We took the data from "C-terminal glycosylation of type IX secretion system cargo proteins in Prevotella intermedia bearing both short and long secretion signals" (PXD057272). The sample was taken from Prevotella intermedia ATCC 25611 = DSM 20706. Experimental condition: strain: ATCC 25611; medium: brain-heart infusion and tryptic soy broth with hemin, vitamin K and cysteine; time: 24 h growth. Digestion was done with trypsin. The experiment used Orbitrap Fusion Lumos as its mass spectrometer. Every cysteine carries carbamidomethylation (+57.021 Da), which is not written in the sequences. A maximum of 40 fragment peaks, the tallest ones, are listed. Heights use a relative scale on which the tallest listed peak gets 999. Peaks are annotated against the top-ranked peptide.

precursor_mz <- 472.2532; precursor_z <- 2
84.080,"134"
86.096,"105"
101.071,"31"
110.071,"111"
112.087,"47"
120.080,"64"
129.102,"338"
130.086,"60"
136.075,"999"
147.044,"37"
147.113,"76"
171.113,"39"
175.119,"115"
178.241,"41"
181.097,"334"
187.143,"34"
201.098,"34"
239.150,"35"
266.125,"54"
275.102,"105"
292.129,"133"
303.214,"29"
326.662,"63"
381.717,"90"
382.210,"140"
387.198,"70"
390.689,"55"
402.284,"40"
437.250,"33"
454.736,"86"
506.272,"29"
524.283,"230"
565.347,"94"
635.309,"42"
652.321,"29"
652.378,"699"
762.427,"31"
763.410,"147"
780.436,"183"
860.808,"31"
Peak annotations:
147.113 → y1
303.214 → y2
402.284 → y3
565.347 → y4
652.378 → y5
780.436 → y6
292.129 → b2
129.102 → y1-H2O
130.086 → y1-NH3
762.427 → y6-H2O
763.410 → y6-NH3
381.717 → y6-H2O++
382.210 → y6-NH3++
275.102 → b2-NH3
390.689 → b6-NH3++
506.272 → SYVR internal
84.080 → imm. K-NH3
101.071 → imm. Q
112.087 → imm. R-NH3
136.075 → imm. Y
Call: YQSYVRK [99%]
PTMs: none; Molecular formula: C43H66N12O12; Theoretical neutral mass: 942.4923 Da; Bond coverage: 6 of 6; Residues whose order the peaks leave open: none